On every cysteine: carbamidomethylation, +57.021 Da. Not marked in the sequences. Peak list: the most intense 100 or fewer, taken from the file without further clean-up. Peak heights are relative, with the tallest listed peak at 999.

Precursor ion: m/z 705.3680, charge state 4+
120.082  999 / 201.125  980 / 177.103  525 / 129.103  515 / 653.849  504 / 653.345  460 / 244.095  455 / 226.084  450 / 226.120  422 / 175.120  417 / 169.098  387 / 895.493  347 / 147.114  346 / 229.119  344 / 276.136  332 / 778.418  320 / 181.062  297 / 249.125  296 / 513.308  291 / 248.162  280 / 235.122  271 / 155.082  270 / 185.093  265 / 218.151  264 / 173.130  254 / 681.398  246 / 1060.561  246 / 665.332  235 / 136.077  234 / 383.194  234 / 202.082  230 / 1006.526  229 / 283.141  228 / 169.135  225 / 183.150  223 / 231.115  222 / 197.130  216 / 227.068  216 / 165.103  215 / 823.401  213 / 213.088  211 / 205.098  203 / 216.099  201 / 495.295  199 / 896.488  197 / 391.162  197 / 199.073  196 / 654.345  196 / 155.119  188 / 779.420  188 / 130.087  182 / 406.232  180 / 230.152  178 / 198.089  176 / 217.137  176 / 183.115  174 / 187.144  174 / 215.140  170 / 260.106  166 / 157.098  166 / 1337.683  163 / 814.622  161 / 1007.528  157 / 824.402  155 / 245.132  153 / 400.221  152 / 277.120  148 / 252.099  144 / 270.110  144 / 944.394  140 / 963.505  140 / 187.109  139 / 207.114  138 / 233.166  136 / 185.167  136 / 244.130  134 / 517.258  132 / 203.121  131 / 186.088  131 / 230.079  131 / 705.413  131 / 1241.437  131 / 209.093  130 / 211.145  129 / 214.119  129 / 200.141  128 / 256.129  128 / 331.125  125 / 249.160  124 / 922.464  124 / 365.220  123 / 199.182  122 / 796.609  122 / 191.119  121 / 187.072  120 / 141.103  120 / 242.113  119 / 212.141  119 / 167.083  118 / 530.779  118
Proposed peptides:
1. VGDKLPAVDLFENDPGTKVNSGEAFAK	probable
Formula: C125H196N32O42; Monoisotopic mass: 2817.4185 Da; Error: +8.6 ppm; Share of listed intensity explained: 33%; Bonds covered: 11 of 26; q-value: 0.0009; Protein: Peroxiredoxin-5 (MGAL_10B088510, A0A8B6GKK6); Location: 36-62; Species: Mytilus galloprovincialis; Observed mass: 2817.443 Da
Labelled peaks: imm. F 120.082 | y2-NH3 201.125 | a2 129.103 | y13^2 iso1 653.849 | y13^2 653.345 | b9 895.493 | y1 147.114 | b5 513.308 | y2 218.151 | b7 681.398 | b4-NH3 383.194 | y8 823.401 | b5-H2O 495.295 | internal FEN 391.162 | y13^2 iso2 654.345 | y1-NH3 130.087 | y3^2 183.115 | b2 157.098 | y8 iso1 824.402 | b4 400.221 | internal DPG 270.110 | a3 244.130 | y2-H2O 200.141 | internal PGT 256.129 | y9 922.464 | y3 365.220

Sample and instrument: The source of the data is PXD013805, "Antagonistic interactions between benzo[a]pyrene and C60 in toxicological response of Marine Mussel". The sample derives from Mytilus galloprovincialis. Marine mussels were exposed for 3 days to benzo[a]pyrene, fullerene (nC60) or mixtures of benzo[a]pyrene with 1 mg/L nC60, against a DMSO vehicle control, to study the interaction of the two contaminants. Label-free shotgun proteomics of digestive gland tissue (3 pooled mussels per replicate) was used alongside DNA damage biomarkers and chemical uptake measurements. Recorded for this sample: material: digestive gland. Proteolytic enzyme: trypsin. What were the spectra measured on? LTQ Orbitrap Velos.